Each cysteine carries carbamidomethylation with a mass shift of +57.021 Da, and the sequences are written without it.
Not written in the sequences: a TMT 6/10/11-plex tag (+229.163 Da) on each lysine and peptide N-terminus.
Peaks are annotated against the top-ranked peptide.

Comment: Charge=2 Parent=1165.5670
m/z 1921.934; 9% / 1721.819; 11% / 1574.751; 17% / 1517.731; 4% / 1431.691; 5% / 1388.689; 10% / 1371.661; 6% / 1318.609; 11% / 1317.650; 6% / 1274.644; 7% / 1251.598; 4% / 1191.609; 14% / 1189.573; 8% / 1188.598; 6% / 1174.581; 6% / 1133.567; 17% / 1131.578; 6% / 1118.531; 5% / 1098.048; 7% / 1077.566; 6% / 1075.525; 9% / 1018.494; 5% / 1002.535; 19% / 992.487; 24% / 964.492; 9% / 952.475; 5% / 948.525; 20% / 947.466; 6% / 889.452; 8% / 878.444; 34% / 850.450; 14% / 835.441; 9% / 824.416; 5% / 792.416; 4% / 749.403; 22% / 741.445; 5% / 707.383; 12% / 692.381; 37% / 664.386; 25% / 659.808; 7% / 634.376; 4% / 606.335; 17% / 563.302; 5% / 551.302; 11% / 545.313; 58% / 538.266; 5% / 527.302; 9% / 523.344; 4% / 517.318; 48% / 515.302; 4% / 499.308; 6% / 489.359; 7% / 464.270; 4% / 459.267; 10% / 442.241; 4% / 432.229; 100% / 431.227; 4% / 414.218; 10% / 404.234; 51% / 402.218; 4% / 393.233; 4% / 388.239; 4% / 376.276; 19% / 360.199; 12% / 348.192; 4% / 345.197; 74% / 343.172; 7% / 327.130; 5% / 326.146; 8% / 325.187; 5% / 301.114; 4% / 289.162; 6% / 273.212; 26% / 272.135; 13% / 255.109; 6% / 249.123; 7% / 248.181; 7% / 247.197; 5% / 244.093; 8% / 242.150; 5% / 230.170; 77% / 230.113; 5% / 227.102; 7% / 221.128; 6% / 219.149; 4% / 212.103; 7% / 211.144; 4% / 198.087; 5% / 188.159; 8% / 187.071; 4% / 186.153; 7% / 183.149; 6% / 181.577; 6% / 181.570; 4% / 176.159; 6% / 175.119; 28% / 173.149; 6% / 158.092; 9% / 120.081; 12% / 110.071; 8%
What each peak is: 120.081 (immonium F), 158.092 (y1-17), 175.119 (y1), 187.071 (internal GE), 212.103 (internal QT-18), 221.128 (internal TF-28), 230.113 (internal QT), 230.170 (tag ion), 242.150 (internal LQ), 244.093 (internal EN), 249.123 (internal TF), 272.135 (y2-17), 289.162 (y2), 301.114 (internal GEN), 343.172 (y3-17), 345.197 (b1), 348.192 (internal SIF), 360.199 (y3), 404.234 (a2), 414.218 (b2-18), 432.229 (b2), 442.241 (y4-17), 459.267 (y4), 517.318 (a3), 527.302 (b3-18), 545.313 (b3), 606.335 (y5), 664.386 (a4), 692.381 (b4), 707.383 (y6), 749.403 (b5), 835.441 (y7), 850.450 (a6), 878.444 (b6), 948.525 (y8), 964.492 (a7), 992.487 (b7), 1075.525 (b8-64), 1077.566 (y9), 1133.567 (precursor-64(2+)), 1174.581 (y10-17), 1189.573 (b9-64), 1191.609 (y10), 1274.644 (y11-64), 1318.609 (b10-64), 1388.689 (y12-64), 1431.691 (b11-64), 1517.731 (y13-64), 1574.751 (y14-64), 1721.819 (y15-64), 1921.934 (y17-64)
Possible identities: {"DSIFGENM(ox)NELQTFVANR": "high"}
Modifications: oxidation on M8
Formula: C97[13C]4H157N26[15N]O34S
Theoretical neutral mass: 2329.1212 Da
Explained intensity: 75%
Bond coverage: 17 of 17
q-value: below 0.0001
Protein: Glutamate receptor ionotropic, NMDA 2A (Grin2a, P35436)
Position in protein: 953-970
Measured neutral mass: 2329.119 Da
Order taken from the database: none

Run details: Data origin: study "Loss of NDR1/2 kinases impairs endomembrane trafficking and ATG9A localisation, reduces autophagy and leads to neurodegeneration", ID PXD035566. Species of origin: Mus musculus. Sample conditions: strain: C57BL/6J background; material: hippocampus; time: postnatal day 20; extract: total proteome (phospho-enrichment flow-through), high-pH reversed-phase fraction; tmt mix: 5 control and 5 Ndr1/2 double knockout hippocampi; fraction: high-pH fraction 4. Proteins were cut into peptides with trypsin. Measured on Orbitrap Eclipse (HCD).